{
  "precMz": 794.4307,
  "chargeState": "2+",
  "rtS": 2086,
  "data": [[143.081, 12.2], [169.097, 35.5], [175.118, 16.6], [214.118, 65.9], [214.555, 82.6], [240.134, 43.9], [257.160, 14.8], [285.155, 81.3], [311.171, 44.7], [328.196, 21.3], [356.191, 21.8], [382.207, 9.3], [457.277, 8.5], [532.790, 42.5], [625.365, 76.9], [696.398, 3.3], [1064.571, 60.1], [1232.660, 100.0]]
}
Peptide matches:
  AAAAAPAPAAEAPAPAAAK 90%
PTMs: none; Monoisotopic mass: 1586.8417 Da; Intensity explained: 85%; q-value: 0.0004
Matched peaks:
457.277,y5
625.365,y7
696.398,y8
1064.571,y12
532.790,y12^2
1232.660,y14
143.081,b2
214.118,b3
285.155,b4
356.191,b5
257.160,a4
328.196,a5
169.097,internal AP
240.134,internal AAP
311.171,internal AAAP

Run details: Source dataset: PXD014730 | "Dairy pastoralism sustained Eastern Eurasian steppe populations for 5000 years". Recorded for this sample: organism: Homo sapiens (ancient); material: dental calculus; extract: demineralized, SP3 protein extraction. For digestion, trypsin was used. The instrument used was Q Exactive.